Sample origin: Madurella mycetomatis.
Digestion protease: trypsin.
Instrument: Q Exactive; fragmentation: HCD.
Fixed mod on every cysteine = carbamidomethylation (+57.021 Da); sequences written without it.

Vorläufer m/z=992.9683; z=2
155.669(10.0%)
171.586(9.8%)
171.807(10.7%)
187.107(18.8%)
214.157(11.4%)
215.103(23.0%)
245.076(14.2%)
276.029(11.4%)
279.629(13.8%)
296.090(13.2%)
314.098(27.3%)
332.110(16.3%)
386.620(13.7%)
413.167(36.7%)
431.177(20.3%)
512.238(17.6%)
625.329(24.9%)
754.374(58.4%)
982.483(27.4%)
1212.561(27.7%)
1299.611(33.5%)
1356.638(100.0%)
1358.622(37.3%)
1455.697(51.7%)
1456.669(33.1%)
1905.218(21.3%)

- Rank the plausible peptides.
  {"VDESVVGSTEIDESLYSR": "99%"}

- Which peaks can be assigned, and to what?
  1356.638: y12, 754.374: y6, 1455.697: y13, 413.167: b4-H2O, 1299.611: y11, 982.483: y8, 314.098: internal DES-H2O, 625.329: y5, 215.103: b2, 431.177: b4, 187.107: a2, 512.238: b5-H2O, 332.110: internal DES, 245.076: internal DE